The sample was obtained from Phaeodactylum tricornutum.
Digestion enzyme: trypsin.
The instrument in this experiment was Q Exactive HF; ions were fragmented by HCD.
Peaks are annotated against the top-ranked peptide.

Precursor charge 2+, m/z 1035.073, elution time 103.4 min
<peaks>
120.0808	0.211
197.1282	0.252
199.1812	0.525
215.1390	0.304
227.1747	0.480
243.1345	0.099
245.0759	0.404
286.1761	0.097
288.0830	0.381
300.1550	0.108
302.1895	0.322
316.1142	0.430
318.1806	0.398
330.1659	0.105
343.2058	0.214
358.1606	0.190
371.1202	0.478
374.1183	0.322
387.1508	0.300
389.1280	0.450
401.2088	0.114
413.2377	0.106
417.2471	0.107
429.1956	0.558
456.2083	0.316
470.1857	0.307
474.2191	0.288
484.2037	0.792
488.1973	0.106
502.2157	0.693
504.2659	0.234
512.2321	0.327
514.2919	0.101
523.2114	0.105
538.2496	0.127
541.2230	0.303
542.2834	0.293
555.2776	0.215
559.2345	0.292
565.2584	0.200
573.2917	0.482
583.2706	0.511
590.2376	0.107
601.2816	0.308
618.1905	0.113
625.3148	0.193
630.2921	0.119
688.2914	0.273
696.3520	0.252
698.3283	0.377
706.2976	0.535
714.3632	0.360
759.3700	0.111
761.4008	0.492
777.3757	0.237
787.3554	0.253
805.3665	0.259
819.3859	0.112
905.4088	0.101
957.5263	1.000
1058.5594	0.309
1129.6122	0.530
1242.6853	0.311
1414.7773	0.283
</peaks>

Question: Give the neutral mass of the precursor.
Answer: The value is 2068.131 Da, the product of (m/z − 1.00728) and 2.

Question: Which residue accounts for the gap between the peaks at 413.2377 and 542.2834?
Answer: Gap 129.0457: glutamate (E), residue mass 129.0426.

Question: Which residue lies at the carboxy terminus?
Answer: Lysine, i.e. K.

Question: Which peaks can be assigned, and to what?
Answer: y4 at 504.2659, y7 +SGI at 761.4008, y9 +PV at 957.5263, y10 +T at 1058.5594, y11 +A at 1129.6122, y12 +I at 1242.6853, y14 +TA at 1414.7773, b2 +II at 227.1747, b4 +AD at 413.2377, b5 +E at 542.2834, a2 at 199.1812, internal ITA at 286.1761, internal IAD at 300.1550, internal ADE at 316.1142, internal DEI at 358.1606, internal IADE at 429.1956

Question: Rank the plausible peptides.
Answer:
#1 IIADEITAIATPVSGIEDLK (confident)

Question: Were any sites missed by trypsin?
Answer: Count: 0.

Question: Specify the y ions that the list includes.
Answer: y4, y7, y9, y10, y11, y12 and y14.

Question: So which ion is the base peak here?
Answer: The peak at m/z 957.5263 belongs to y9, i.e. the last 9 residues (PVSGIEDLK), charge 1+.

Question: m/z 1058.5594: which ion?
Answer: The ion at m/z 1058.5594 is y10, corresponding to the last 10 residues (TPVSGIEDLK), charge 1+.